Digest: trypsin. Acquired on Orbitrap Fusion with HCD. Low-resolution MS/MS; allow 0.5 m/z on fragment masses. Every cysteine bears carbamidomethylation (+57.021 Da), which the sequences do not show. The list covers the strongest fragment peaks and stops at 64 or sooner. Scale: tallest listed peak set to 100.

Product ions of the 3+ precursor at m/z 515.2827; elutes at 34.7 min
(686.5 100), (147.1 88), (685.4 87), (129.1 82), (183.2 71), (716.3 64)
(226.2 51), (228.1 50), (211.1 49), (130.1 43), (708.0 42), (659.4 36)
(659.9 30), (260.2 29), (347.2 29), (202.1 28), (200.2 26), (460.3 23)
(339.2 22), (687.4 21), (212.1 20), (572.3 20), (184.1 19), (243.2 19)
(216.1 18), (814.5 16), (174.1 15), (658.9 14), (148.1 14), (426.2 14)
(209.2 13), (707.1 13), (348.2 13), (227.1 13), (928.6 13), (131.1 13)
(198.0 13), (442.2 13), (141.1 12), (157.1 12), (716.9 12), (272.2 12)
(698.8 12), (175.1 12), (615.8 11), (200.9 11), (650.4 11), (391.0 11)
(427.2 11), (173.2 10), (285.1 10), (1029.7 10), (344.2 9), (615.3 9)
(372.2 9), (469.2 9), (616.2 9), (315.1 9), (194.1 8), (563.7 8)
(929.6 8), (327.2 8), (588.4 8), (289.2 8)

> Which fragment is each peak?
147.1 = y1 +K | 260.2 = y2 +I | 347.2 = y3 +S | 174.1 = y3^2 | 460.3 = y4 +L | 588.4 = y5 +Q | 685.4 = y6 +P | 272.2 = y7^3 +K | 615.8 = y11^2 | 659.4 = y12^2 +S | 716.3 = y13^2 +N | 228.1 = b2 +LN | 315.1 = b3 +S | 129.1 = y1-18 | 243.2 = y2-17 | 211.1 = b2-17 | 200.2 = a2

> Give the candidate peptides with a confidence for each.
LNSSNTNKPQLSIK, very high

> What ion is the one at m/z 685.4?
Peak m/z 685.4 -> y6: the last 6 residues (PQLSIK), charge 1+.

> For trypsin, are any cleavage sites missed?
It has none.

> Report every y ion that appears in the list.
y1, y2, y3, y4, y5, y6, y7, y11, y12 and y13.

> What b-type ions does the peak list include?
b2 and b3.